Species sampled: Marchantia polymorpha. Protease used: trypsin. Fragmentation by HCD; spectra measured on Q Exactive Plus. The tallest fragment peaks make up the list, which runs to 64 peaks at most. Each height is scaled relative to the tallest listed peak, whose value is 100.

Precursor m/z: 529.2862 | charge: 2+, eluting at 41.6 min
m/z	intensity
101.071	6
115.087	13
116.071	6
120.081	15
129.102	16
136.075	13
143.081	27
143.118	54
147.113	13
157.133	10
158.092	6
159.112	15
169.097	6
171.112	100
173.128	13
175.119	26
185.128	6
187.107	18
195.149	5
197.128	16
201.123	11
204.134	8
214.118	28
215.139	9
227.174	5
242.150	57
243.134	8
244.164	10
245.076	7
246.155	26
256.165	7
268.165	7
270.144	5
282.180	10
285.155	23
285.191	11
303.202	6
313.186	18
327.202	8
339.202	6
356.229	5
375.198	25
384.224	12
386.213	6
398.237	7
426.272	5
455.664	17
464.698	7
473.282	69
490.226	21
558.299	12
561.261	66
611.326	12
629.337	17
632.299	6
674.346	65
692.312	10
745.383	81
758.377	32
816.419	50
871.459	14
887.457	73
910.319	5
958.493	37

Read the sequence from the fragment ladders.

The precursor sits at m/z 529.2862 with charge 2+, so the neutral mass is 1056.558 Da.

y series, C-terminal end first, starting from the mass of water plus a proton (19.018):
y1 175.119: +156.101 = R
y2 246.155: +71.036 = A
y3 375.198: +129.043 = E
y4 490.226: +115.028 = D
y5 561.261: +71.035 = A
y6 674.346: +113.085 = L/I
y7 745.383: +71.037 = A
y8 816.419: +71.036 = A
y9 887.457: +71.038 = A
y10 958.493: +71.036 = A
Subtract the last y ion from the whole peptide (MH+): 99.07 = V

Here is the b series, read from the N-terminus and starting from a proton (1.007):
b2 171.112: +170.105 = a gap (could be A + V, or G + L/I, in either order)
b3 242.150: +71.038 = A
b4 313.186: +71.036 = A
b5 384.224: +71.038 = A

matched_peptide = VAAAALADEAR; calculated_mass = 1056.556 Da. Caveat: nothing in these steps tells L from I.

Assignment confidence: confident, 99%
Fragment ions: int(AA-CO) at 115.087; int(AA) at 143.081; a2 at 143.118; int(AL-CO) at 157.133; y1-NH3 at 158.092; b2 at 171.112; y1 at 175.119; int(AL) at 185.128; int(AAA) at 214.118; b3 at 242.150; int(DE) at 245.076; y2 at 246.155; int(AAL) at 256.165; int(AAAA) at 285.155; a4 at 285.191; b4 at 313.186; int(AAAL) at 327.202; a5 at 356.229; y3 at 375.198; b5 at 384.224; y4 at 490.226; y5 at 561.261; y6 at 674.346; y7 at 745.383; y8 at 816.419; y9 at 887.457; y10 at 958.493